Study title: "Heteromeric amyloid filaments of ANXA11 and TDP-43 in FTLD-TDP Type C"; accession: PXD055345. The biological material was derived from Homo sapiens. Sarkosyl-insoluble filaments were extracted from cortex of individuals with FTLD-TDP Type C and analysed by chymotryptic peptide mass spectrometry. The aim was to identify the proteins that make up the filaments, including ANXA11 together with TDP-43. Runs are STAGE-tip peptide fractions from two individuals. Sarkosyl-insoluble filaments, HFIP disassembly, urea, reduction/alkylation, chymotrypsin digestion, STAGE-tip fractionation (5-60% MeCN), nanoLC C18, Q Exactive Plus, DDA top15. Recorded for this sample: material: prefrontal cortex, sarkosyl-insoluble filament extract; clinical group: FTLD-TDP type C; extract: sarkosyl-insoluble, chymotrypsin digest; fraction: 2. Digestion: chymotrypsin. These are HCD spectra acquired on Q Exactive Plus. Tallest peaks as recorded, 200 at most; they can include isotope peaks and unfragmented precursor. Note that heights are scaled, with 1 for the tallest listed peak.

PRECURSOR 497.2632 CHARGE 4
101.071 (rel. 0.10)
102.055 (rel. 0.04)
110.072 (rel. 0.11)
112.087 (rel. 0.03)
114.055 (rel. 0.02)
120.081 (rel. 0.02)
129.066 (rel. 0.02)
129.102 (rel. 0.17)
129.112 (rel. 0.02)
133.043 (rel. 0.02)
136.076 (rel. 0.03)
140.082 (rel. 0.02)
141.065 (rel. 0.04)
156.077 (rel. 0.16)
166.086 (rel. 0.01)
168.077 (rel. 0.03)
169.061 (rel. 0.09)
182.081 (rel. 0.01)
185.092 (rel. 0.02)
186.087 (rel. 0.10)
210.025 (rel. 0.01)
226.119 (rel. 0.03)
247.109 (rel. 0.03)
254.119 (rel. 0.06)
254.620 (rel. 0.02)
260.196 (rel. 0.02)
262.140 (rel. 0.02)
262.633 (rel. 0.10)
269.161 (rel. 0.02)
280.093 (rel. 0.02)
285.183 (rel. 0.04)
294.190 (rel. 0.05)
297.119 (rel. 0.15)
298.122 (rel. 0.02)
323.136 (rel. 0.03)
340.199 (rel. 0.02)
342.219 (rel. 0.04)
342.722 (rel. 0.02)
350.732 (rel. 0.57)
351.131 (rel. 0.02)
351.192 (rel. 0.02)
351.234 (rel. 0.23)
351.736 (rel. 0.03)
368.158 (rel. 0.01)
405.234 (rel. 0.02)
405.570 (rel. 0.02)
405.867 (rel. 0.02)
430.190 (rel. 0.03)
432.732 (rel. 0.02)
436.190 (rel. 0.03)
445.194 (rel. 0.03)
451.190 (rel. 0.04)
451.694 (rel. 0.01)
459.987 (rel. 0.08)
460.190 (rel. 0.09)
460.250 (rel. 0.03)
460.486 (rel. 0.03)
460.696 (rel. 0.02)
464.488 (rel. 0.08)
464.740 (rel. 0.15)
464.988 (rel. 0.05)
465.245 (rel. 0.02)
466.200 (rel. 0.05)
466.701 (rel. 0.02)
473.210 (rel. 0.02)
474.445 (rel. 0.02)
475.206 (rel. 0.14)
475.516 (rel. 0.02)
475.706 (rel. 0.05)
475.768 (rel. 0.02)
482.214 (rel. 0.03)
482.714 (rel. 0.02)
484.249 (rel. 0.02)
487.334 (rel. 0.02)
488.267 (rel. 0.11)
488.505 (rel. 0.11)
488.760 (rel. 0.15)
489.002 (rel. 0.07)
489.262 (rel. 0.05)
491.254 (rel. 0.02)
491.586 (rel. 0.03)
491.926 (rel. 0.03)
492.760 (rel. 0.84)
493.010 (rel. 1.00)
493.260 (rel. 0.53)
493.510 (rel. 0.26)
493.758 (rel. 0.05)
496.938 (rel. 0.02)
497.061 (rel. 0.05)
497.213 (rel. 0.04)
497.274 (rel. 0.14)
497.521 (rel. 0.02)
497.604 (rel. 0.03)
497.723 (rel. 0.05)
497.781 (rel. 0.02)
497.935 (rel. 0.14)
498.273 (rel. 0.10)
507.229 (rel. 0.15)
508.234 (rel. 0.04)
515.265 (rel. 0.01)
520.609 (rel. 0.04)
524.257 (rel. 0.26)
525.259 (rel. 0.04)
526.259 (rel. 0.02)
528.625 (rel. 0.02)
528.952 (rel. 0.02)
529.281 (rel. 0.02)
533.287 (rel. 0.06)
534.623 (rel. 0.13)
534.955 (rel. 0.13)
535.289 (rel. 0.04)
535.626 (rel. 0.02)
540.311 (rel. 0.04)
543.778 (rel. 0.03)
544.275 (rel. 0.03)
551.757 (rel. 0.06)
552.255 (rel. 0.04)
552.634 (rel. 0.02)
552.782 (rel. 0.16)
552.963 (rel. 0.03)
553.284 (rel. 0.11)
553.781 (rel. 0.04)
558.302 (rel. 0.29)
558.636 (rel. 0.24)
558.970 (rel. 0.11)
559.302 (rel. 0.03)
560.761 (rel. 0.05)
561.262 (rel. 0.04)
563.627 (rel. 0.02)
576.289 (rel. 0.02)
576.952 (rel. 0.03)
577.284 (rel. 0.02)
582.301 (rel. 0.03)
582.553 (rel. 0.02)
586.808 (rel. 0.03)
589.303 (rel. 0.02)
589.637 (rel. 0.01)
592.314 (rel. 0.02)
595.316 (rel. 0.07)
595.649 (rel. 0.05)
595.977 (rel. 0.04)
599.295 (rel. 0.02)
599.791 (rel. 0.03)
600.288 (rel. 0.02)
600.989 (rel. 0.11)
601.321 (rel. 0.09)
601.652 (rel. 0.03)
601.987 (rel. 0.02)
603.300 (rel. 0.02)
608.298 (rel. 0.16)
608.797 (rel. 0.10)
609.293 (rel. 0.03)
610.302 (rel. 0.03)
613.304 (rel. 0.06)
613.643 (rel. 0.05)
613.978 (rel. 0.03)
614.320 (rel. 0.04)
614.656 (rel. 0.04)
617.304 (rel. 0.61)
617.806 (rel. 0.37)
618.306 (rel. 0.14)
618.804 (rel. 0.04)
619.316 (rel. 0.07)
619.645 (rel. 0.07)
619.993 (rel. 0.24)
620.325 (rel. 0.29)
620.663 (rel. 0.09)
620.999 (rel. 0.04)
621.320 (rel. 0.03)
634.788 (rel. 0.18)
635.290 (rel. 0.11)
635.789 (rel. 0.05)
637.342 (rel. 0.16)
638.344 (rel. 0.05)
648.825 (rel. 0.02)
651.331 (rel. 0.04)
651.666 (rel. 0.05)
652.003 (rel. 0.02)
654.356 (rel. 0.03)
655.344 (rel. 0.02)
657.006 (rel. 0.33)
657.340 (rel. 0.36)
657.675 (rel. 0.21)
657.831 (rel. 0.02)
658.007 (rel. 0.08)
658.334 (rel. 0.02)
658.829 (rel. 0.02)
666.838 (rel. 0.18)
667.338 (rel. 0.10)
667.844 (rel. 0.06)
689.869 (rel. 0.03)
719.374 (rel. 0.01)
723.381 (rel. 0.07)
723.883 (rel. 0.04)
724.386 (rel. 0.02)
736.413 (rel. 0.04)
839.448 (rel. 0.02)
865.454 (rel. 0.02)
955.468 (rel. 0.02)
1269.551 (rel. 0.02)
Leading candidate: QGQARLVEEC(+57.02)N(+0.98)GRRAKL
Confidence in the match: 99%
Elemental formula: C80H140N30O27S
Explained intensity: 61%
Bonds covered: 11 of 16
Organism: Homo sapiens
Stretches of unproven order: E9-N11, G12-R13, R14-A15, K16-L17
Labelled peaks: a1 (101.071); immonium E (102.055); immonium R-NH3 (112.087); immonium R (129.112); immonium C(cam) (133.043); b2-H2O (168.077); b2-NH3 (169.061); b2 (186.087); y2 (260.196); b5-H2O++ (262.140); b5-NH3++ (262.633); b3-NH3 (297.119); b3-NH3 isotope (298.122); y6-NH3++ (342.219); y6-NH3++ isotope (342.722); y6++ (350.732); y6++ isotope (351.234); y6++ 2nd isotope (351.736); b4-NH3 (368.158); y16++++ (465.245); y4 (487.334); precursor-H2O++++ (492.760); precursor-NH3++++ (493.010); precursor-NH3++++ isotope (493.260); precursor-NH3++++ 2nd isotope (493.510); precursor-NH3++++ 3rd isotope (493.758); b5-NH3 (524.257); b5-NH3 isotope (525.259); b5-NH3 2nd isotope (526.259); y13+++ (534.623); y13+++ isotope (534.955); y13+++ 2nd isotope (535.289); y13+++ 3rd isotope (535.626); y9-H2O++ (543.778); y9-H2O++ isotope (544.275); y9++ (552.782); y9++ isotope (553.284); y9++ 2nd isotope (553.781); y14+++ (558.302); y14+++ isotope (558.636); y14+++ 2nd isotope (558.970); y14+++ 3rd isotope (559.302); b15+++ (576.289); y15+++ (600.989); y15+++ isotope (601.321); y15+++ 2nd isotope (601.652); y15+++ 3rd isotope (601.987); y10-H2O++ (608.298); y10-H2O++ isotope (608.797); y10++ (617.304); y10++ isotope (617.806); y10++ 2nd isotope (618.306); y10++ 3rd isotope (618.804); y16+++ (619.993); y16+++ isotope (620.325); y16+++ 2nd isotope (620.663); y16+++ 3rd isotope (620.999); b11-H2O++ (634.788); b11-H2O++ isotope (635.290); b11-H2O++ 2nd isotope (635.789); b6-NH3 (637.342); b6-NH3 isotope (638.344); y11-H2O++ (657.831); y11-H2O++ isotope (658.334); y11-H2O++ 2nd isotope (658.829); y11++ (666.838); y11++ isotope (667.338); y11++ 2nd isotope (667.844); y12++ (723.381); y12++ isotope (723.883); y12++ 2nd isotope (724.386); b7-NH3 (736.413); b8-NH3 (865.454); b11-NH3 (1269.551)